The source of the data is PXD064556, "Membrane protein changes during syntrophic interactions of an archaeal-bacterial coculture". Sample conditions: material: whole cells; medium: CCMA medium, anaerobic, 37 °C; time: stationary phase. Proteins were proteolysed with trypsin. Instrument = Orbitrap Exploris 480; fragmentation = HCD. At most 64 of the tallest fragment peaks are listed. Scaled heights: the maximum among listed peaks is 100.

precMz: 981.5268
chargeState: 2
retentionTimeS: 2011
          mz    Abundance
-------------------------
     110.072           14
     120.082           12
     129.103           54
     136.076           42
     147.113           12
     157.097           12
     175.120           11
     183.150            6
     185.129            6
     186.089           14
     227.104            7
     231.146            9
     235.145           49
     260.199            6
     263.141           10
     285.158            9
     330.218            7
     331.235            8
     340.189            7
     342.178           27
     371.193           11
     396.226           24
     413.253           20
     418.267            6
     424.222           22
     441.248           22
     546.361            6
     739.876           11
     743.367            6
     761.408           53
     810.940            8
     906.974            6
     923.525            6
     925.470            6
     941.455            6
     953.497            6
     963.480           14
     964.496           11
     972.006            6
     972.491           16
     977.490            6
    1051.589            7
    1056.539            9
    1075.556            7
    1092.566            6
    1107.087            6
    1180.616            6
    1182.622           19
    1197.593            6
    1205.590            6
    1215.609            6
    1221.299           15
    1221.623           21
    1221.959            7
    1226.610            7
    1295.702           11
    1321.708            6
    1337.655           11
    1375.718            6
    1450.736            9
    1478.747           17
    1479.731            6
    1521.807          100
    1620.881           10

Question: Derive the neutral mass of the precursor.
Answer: 1961.039 Da, found by subtracting 1.00728 from the m/z and multiplying the difference by 2.

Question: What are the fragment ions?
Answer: 120.082 [imm(F)], 129.103 [a2], 147.113 [y1], 157.097 [b2], 186.089 [int. GQ], 227.104 [int. PE], 260.199 [y2], 285.158 [int. VGQ], 340.189 [int. PEI], 342.178 [b4], 413.253 [a5], 418.267 [y4], 424.222 [b5-17], 441.248 [b5], 546.361 [y5], 761.408 [y13(2+)], 810.940 [y14(2+)], 923.525 [y8], 1051.589 [y9], 1182.622 [y10], 1295.702 [y11], 1521.807 [y13], 1620.881 [y14]

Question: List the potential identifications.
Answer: GVGQVPEIMQFTEKTGLK
Conf.: 0.99
Next best: n/a

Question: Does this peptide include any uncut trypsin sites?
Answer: 1 missed: after K14.

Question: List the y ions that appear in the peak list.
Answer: y1, y2, y4, y5, y8, y9, y10, y11, y13 and y14.